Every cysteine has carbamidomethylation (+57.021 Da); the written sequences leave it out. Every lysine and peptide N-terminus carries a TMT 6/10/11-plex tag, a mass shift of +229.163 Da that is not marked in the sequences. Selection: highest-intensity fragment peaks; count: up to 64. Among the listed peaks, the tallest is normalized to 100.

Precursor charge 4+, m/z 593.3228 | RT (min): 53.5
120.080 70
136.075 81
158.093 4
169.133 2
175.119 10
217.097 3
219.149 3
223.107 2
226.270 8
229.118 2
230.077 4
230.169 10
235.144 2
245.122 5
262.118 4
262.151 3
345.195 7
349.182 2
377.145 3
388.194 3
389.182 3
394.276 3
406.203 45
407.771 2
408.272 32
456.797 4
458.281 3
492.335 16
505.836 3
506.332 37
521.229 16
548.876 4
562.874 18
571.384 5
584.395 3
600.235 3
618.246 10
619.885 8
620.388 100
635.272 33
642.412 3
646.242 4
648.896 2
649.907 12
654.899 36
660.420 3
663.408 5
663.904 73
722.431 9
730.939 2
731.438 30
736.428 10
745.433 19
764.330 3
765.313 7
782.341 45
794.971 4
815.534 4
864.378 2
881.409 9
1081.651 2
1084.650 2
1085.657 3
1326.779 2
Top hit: DLKPVLDSYVFNDGSSR, probability 0.99
Modified residues: only the fixed ones; Molecular formula: C100[13C]8H170N24[15N]2O33; Mass error: -0.5 ppm; Share of listed intensity explained: 83%; Backbone bonds with an ion: 16 of 16; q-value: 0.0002; Observed mass: 2369.262 Da
Labelled peaks: 120.08 is F immonium, 136.08 is Y immonium, 158.09 is y1-NH3, 175.12 is y1, 229.12 is LD internal, 230.08 is ND internal, 230.17 is whole tag, 245.12 is y2-NH3, 262.12 is FN internal, 262.15 is y2, 345.20 is b1, 349.18 is y3, 377.15 is FND internal, 388.19 is y4-H2O, 406.20 is y4, 408.27 is b3++, 456.80 is b4++, 458.28 is b2, 506.33 is b5++, 521.23 is y5, 562.87 is b6++, 618.25 is y6-NH3, 620.39 is b7++, 635.27 is y6, 654.90 is b8-H2O++, 663.90 is b8++, 736.43 is b9-H2O++, 745.43 is b9++, 764.33 is y7-H2O, 765.31 is y7-NH3, 782.34 is y7, 794.97 is b10++, 815.53 is b3, 864.38 is y8-NH3, 881.41 is y8

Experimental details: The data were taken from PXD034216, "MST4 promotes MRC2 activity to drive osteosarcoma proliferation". The sample comes from Homo sapiens. Recorded for this sample: strain: SaOS-2; material: osteosarcoma cells; tmt mix: MST4 overexpression and empty vector control, three replicates each. Digested with trypsin. MS2 spectra: HCD, acquired on Orbitrap Fusion.